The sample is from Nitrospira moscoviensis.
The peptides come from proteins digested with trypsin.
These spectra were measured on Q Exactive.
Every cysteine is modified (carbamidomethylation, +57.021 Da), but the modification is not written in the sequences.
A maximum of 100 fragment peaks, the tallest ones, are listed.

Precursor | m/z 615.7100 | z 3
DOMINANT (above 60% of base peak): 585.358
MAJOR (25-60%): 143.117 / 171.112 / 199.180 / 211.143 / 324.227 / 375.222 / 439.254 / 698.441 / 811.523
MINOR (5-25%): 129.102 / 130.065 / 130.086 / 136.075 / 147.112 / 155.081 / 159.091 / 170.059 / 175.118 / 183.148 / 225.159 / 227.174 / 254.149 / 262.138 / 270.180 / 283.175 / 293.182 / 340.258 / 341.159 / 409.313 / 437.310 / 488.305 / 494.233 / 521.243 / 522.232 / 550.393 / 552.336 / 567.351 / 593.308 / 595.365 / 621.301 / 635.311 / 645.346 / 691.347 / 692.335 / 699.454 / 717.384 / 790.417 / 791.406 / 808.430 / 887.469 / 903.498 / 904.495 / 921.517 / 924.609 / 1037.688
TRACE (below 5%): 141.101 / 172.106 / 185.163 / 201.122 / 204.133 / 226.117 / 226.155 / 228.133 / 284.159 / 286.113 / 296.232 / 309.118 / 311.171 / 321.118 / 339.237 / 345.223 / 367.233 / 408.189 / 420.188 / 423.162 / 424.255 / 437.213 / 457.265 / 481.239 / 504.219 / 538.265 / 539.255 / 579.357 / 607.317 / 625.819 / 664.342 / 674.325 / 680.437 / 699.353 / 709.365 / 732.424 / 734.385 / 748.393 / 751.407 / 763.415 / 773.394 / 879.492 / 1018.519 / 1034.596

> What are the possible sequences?
1) GLVGGNGPGVIILLPLIDK (prob. 99%)

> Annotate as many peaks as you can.
y1 147.112 | y2 262.138 | y3 375.222 | y4 488.305 | y5 585.358 | y5++ 293.182 | y6 698.441 | y7 811.523 | y8 924.609 | y9 1037.688 | b2 171.112 | b3 270.180 | b9 709.365 | b10 808.430 | b11 921.517 | b12 1034.596 | y1-H2O 129.102 | y1-NH3 130.086 | y5-H2O 567.351 | y6-H2O 680.437 | b6-NH3 481.239 | b7-NH3 538.265 | b8-NH3 635.311 | b9-H2O 691.347 | b9-NH3 692.335 | b10-H2O 790.417 | b10-NH3 791.406 | b11-H2O 903.498 | a2 143.117 | int GP 155.081 | int LP-CO 183.148 | int II-CO 199.180 | int LP 211.143 | int II 227.174 | int PGV 254.149 | int GGNG 286.113 | int GPGV 311.171 | int LLP 324.227 | int IIL 340.258 | int PGVI 367.233 | int ILLP 437.310 | int PLID 439.254

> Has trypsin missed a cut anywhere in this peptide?
None were missed.

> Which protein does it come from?
Protein QmcA (NITMOv2_0375, A0A0K2G754), residues 40 to 58.